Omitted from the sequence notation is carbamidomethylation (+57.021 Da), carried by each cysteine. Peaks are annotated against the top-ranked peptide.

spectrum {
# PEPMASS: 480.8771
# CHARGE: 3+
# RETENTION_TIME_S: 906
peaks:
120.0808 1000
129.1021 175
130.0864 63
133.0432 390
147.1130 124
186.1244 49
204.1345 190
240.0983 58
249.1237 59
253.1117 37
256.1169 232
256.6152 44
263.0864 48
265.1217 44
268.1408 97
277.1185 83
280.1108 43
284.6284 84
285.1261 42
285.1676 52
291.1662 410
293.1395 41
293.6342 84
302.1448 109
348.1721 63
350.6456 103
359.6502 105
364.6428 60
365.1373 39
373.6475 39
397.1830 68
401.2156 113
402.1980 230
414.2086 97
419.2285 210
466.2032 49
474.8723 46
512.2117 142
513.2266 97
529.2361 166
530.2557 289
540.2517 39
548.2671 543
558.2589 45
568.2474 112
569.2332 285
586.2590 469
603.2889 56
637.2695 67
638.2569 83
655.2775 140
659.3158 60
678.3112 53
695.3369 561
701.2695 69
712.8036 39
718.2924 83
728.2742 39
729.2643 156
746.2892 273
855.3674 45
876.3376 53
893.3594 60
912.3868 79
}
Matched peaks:
ion	m/z
y1 +K	147.1130
y2 +G	204.1345
y3 +S	291.1662
y4 +Q	419.2285
y5 +E	548.2671
y6 +F	695.3369
y6^2+	348.1721
y7 +C	855.3674
y8 +G	912.3868
b2 +QR	285.1676
b3 +E	414.2086
b4 +N(deam)	529.2361
b4^2+	265.1217
b5 +G	586.2590
b5^2+	293.6342
b6 +C	746.2892
b6^2+	373.6475
b7 +F	893.3594
y1-H2O	129.1021
y1-NH3	130.0864
y2-H2O	186.1244
y4-H2O	401.2156
y4-NH3	402.1980
y5-H2O	530.2557
y6-NH3	678.3112
b2-NH3	268.1408
b3-NH3	397.1830
b4-NH3	512.2117
b4-H2O^2+	256.1169
b5-H2O	568.2474
b5-NH3	569.2332
b5-H2O^2+	284.6284
b6-H2O	728.2742
b6-NH3	729.2643
b6-H2O^2+	364.6428
b6-NH3^2+	365.1373
b7-NH3	876.3376
a6	718.2924
parent-H2O^3+	474.8723
int FE-CO	249.1237
int FE	277.1185
F immonium	120.0808
C(cam) immonium	133.0432
Top candidate: QREN(deam)GCFEQSGK
Probability: 0.98
Modifications: deamidation on N4; Formula: C57H89N19O23S; Theoretical neutral mass: 1439.6099 Da; Explained intensity: 85%; Order not shown by the fragments: Q1-R2

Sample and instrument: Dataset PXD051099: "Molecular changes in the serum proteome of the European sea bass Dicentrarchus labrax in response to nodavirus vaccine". Organism: Dicentrarchus labrax. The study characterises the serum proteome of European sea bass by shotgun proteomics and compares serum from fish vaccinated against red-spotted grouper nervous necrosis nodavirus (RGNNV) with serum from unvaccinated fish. The sample: material: blood serum. Peptides were produced with trypsin as the protease. The instrument in this experiment was Orbitrap Exploris 480.